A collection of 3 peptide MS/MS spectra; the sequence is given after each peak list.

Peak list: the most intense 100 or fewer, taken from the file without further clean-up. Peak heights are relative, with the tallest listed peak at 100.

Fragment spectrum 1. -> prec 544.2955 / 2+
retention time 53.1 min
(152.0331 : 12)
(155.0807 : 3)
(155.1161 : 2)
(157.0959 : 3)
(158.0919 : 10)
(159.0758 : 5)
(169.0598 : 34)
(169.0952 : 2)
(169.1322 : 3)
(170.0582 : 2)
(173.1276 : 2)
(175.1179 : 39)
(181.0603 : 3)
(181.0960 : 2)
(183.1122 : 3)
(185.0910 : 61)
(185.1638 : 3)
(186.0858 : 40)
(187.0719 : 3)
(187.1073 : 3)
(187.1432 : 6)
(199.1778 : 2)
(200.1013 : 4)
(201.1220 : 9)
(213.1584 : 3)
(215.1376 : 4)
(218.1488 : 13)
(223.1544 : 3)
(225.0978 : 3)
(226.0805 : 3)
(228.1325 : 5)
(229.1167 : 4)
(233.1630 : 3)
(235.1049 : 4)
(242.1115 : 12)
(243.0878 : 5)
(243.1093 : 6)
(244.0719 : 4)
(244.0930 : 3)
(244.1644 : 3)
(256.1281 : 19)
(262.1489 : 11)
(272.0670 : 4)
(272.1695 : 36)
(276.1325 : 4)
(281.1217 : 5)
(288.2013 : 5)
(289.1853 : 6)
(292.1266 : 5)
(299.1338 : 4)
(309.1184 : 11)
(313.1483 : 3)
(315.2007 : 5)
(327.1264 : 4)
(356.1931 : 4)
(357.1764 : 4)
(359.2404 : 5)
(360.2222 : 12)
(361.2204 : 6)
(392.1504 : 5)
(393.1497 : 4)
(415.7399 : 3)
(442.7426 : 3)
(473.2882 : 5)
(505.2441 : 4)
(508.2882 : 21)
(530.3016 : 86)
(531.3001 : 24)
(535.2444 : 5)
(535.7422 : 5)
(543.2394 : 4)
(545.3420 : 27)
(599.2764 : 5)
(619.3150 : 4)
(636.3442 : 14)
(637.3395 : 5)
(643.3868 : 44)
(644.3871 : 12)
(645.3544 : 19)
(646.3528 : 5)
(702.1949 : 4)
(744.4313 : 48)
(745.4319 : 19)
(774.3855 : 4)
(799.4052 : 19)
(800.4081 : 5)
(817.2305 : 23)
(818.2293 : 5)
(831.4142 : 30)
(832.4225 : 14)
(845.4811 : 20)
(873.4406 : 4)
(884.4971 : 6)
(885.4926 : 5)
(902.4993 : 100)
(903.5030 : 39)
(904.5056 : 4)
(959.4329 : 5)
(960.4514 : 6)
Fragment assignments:
175.1179 y(1) +R
288.2013 y(2) +L
359.2404 y(3) +A
530.3016 y(5) +GN
643.3868 y(6) +L
744.4313 y(7) +T
845.4811 y(8) +T
902.4993 y(9) +G
186.0858 b(2) +GQ
243.1093 b(3) +G
884.4971 y(9)-H2O
442.7426 y(9)-H2O²⁺
169.0598 b(2)-NH3
225.0978 b(3)-H2O
226.0805 b(3)-NH3
327.1264 b(4)-NH3
158.0919 a(2)
159.0758 int GT
187.1432 int TL-CO
215.1376 int TL
356.1931 int LGNA
531.3001 y(5) iso1
644.3871 y(6) iso1
745.4319 y(7) iso1
885.4926 y(9)-H2O iso1
903.5030 y(9) iso1
904.5056 y(9) iso2
Candidate: GQGTTLGNALR (near certain, 99%)

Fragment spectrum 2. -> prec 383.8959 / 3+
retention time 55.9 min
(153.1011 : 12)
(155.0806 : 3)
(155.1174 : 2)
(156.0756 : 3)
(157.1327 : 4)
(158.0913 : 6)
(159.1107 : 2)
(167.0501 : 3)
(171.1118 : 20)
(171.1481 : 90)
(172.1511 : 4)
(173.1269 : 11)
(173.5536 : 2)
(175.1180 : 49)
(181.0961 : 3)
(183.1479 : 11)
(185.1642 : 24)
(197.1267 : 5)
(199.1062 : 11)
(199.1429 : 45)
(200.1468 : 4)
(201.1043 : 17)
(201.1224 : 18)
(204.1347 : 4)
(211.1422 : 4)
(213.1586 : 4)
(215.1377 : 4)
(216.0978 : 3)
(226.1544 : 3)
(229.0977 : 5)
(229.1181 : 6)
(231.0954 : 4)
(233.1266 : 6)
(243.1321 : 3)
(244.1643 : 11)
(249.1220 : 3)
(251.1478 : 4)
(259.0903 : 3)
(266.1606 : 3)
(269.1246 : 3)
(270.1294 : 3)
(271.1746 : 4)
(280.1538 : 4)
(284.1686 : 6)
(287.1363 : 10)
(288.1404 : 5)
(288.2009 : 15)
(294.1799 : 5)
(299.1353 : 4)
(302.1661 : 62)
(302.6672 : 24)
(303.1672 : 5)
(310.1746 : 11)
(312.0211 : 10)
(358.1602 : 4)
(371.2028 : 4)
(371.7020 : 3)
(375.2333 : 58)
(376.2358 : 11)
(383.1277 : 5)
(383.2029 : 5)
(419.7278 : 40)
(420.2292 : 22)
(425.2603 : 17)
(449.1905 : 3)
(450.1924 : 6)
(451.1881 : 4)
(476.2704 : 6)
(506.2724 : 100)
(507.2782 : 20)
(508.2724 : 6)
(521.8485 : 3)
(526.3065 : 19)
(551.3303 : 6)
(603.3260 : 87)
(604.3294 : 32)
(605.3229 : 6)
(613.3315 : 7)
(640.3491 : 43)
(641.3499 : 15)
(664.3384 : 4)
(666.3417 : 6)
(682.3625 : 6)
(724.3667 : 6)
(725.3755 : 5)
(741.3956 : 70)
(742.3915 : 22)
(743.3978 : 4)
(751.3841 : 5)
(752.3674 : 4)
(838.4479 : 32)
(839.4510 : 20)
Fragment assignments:
175.1180 y(1) +R
288.2009 y(2) +L
425.2603 y(3) +H
526.3065 y(4) +T
640.3491 y(5) +N
741.3956 y(6) +T
371.2028 y(6)²⁺
838.4479 y(7) +P
419.7278 y(7)²⁺
280.1538 y(7)³⁺
476.2704 y(8)²⁺ +L
199.1429 b(2) +VV
158.0913 y(1)-NH3
271.1746 y(2)-NH3
724.3667 y(6)-NH3
171.1481 a(2)
171.1118 int PT-CO
181.0961 int PT-H2O
183.1479 int LP-CO
185.1642 int VL-CO
199.1062 int PT
211.1422 int LP
213.1586 int VL
216.0978 int TN
251.1478 int HL
664.3384 int PTNTHL
172.1511 a(2) iso1
200.1468 b(2) iso1
371.7020 y(6)²⁺ iso1
420.2292 y(7)²⁺ iso1
641.3499 y(5) iso1
725.3755 y(6)-NH3 iso1
839.4510 y(7) iso1
Candidate: VVLPTNTHLR (near certain, 99%)

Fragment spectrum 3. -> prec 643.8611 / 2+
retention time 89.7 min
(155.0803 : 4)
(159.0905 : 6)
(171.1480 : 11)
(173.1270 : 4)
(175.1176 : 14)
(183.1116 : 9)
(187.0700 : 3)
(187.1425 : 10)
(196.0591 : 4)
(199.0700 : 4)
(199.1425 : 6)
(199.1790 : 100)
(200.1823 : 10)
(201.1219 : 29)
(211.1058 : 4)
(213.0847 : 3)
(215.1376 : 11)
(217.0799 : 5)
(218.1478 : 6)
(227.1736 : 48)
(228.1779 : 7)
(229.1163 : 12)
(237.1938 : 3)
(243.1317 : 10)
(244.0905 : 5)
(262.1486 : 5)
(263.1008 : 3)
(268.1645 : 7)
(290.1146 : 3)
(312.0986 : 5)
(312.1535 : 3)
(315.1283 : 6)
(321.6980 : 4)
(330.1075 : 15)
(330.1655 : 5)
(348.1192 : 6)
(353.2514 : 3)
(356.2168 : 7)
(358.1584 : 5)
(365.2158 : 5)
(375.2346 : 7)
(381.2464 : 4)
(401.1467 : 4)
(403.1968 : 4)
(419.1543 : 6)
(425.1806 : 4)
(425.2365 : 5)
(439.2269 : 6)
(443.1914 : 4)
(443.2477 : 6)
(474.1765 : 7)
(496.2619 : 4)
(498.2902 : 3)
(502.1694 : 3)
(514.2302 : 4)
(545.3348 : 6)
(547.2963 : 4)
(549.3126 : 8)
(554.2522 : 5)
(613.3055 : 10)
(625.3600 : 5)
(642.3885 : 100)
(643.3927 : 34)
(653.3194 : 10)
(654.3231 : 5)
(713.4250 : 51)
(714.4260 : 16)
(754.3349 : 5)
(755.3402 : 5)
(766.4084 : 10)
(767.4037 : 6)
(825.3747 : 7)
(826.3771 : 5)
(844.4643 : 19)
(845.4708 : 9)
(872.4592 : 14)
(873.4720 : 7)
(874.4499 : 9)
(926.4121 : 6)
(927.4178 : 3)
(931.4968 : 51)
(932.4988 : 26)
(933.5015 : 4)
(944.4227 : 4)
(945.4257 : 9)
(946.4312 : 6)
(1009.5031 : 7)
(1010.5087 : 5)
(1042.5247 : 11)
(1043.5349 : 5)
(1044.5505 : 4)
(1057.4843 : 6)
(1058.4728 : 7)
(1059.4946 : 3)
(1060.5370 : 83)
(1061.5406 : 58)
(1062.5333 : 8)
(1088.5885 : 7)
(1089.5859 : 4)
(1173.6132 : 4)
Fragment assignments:
175.1176 y(1) +R
262.1486 y(2) +S
375.2346 y(3) +I
545.3348 y(5) +GI
321.6980 y(6)²⁺ +P
713.4250 y(7) +A
844.4643 y(8) +M
931.4968 y(9) +S
1060.5370 y(10) +E
1173.6132 y(11) +I
227.1736 b(2) +LI
356.2168 b(3) +E
443.2477 b(4) +S
625.3600 y(6)-NH3
1042.5247 y(10)-H2O
425.2365 b(4)-H2O
199.1790 a(2)
155.0803 int PG
173.1270 int IS-CO
183.1116 int IS-H2O
199.0700 int ES-H2O
201.1219 int IS
215.1376 int IE-CO
217.0799 int ES
243.1317 int IE
268.1645 int PGI
290.1146 int SMA
312.1535 int IES-H2O
330.1075 int ESM-H2O
330.1655 int IES
348.1192 int ESM
381.2464 int PGII
419.1543 int ESMA
200.1823 a(2) iso1
228.1779 b(2) iso1
714.4260 y(7) iso1
845.4708 y(8) iso1
932.4988 y(9) iso1
933.5015 y(9) iso2
1043.5349 y(10)-H2O iso1
1061.5406 y(10) iso1
Candidate: LIESMAPGIISR (near certain, 99%)

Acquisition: The peptides result from digestion with trypsin. Instrument of acquisition: Q Exactive.